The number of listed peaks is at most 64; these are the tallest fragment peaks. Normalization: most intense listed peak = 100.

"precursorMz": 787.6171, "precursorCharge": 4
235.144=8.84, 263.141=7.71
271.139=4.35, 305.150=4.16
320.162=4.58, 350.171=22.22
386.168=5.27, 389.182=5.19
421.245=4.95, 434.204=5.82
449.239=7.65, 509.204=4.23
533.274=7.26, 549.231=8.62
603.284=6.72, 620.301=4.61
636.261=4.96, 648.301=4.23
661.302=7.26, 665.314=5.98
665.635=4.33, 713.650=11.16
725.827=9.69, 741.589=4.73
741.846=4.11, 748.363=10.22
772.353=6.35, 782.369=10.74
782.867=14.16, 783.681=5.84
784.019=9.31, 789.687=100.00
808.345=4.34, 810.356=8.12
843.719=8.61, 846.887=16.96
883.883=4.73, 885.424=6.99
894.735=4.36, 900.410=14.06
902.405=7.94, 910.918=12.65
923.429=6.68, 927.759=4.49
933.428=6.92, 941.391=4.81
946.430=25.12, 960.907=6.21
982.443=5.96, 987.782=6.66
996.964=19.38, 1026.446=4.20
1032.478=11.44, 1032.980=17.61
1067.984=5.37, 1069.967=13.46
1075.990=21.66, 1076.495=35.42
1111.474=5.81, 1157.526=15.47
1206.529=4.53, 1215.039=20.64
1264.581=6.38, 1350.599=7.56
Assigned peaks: y8 923.429, y11++ 661.302, y12++ 725.827, y13++ 782.369, y14++ 846.887, y15++ 910.918, y16++ 946.430, y17++ 996.964, y18++ 1032.478, y19++ 1075.990, y20++ 1157.526, y21++ 1215.039, y21+++ 810.356, y22++ 1264.581, y24+++ 900.410, y25+++ 933.428, y26+++ 987.782, b3 350.171, b4 449.239, b6 620.301, y15-NH3++ 902.405, y21-NH3++ 1206.529, b6-NH3 603.284, a4 421.245, internal VY-CO 235.144, internal VY 263.141, internal VGN 271.139, internal YVG 320.162, internal GNVD 386.168, internal YVGN 434.204, y13++ 13C 782.867, y18++ 13C 1032.980, y19++ 13C 1076.495
Best hit: SVYVGNVDYSATAQELENHFHGC[Carbamidomethyl]GSIHR
Posterior probability: 0.99
Other possibilities: none found
Molecular formula: C135H199N41O45S | Theoretical neutral mass: 3146.4264 Da | Intensity explained: 57% | Backbone bonds with an ion: 16 of 27 | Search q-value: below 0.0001 | Measured neutral mass: 3146.439 Da | Residues whose order the peaks leave open: S1-V2, G5-N6, N18-F20, H21-R28

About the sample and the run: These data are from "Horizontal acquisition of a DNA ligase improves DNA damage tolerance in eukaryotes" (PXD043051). Species of origin: Adineta vaga. Conditions of this sample: material: whole animal soluble protein extract. Enzyme used for proteolysis: trypsin. The experiment used timsTOF Pro as its mass spectrometer.